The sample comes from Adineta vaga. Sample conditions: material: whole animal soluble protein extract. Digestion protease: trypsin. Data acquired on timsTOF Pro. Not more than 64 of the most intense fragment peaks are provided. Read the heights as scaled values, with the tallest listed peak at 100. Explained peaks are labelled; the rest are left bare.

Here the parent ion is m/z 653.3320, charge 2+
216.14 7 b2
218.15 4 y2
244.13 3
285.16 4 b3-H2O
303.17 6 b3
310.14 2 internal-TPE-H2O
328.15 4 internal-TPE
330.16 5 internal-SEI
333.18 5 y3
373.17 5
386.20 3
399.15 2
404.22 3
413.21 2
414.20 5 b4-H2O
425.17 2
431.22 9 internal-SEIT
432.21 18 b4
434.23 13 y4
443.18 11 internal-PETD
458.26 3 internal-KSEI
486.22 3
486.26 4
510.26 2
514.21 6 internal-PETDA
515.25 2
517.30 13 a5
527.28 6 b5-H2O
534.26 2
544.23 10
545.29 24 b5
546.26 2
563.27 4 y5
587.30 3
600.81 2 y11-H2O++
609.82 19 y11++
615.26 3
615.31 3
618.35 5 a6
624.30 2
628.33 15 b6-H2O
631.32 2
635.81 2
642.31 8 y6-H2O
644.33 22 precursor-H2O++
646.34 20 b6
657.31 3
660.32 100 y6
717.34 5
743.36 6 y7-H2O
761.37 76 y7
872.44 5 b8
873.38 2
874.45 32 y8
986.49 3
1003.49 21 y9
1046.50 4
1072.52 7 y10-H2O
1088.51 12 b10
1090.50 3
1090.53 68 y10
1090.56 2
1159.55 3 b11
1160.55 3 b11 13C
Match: SKSEITPETDAK - 99%
Molecular formula: C54H92N14O23 | Theoretical neutral mass: 1304.6460 Da | Neutral mass: 1304.649 Da